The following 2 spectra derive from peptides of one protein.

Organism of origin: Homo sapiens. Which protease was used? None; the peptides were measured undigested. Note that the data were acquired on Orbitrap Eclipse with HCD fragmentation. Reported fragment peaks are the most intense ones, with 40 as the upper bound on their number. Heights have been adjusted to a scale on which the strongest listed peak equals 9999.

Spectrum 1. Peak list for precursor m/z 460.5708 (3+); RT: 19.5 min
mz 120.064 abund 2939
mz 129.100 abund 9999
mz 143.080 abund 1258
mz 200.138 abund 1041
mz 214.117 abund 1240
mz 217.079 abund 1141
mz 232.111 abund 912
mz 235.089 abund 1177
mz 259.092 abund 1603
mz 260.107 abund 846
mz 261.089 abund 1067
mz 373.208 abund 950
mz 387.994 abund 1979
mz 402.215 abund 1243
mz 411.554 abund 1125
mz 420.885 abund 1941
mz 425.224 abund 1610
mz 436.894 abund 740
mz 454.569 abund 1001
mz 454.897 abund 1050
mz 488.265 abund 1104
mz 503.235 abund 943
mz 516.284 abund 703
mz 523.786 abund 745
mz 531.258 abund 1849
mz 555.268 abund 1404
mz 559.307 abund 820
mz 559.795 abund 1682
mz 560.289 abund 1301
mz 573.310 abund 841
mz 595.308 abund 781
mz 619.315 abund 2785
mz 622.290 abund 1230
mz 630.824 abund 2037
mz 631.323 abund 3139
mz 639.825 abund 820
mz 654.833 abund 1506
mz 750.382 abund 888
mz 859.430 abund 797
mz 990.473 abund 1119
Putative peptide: AAKMEVKKC[Carbamidomethyl]VDT, 0.99
Identified fragments: 631.323: b11^2 13C | 120.064: y1 | 619.315: y10^2 | 630.824: b11^2 | 531.258: b5 | 425.224: y7^2 | 654.833: y11^2 | 555.268: y9^2 | 143.080: b2 | 402.215: b4 | 622.290: y5 | 235.089: y2 | 217.079: y2-18 | 261.089: int(ME) | 454.897: parent-17^3 | 200.138: int(AK) | 454.569: parent-18^3 | 232.111: int(C[Carbamidomethyl]V-28) | 750.382: y6 | 260.107: int(C[Carbamidomethyl]V) | 573.310: b10^2 | 523.786: b9^2 | 436.894: y11^3

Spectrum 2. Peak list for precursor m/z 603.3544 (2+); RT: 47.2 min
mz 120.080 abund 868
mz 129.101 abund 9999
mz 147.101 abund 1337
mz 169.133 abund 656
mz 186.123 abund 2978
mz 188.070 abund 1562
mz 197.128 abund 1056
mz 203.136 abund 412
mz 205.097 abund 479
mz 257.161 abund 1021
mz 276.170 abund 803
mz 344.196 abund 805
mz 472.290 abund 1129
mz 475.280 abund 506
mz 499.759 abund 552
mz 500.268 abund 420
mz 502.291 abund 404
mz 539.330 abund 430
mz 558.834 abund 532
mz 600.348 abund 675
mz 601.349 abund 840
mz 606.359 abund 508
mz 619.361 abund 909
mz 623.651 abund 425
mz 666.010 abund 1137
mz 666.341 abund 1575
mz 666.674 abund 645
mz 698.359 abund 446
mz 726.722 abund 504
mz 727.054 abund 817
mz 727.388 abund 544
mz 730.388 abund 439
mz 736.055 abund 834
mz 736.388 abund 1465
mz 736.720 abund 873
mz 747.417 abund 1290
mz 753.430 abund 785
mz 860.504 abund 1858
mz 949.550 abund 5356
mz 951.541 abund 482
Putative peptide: AGKPVFKFQLA, 0.98
Identified fragments: 949.550: y8 | 747.417: int(PVFKFQ) | 472.290: int(KPVF) | 257.161: b3 | 619.361: int(PVFKF) | 120.080: Imm-F | 344.196: int(PVF) | 753.430: y6 | 600.348: b6 | 558.834: b10^2 | 606.359: y5 | 475.280: y8^2 | 539.330: y9^2 | 203.136: y2 | 502.291: b9^2

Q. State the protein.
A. Secretoglobin family 1D member 1 (SCGB1D1, O95968).

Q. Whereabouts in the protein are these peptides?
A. AGKPVFKFQLA (37-47), AAKMEVKKCVDT (57-68).

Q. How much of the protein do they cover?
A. 26% of the protein: 23 of 90 residues.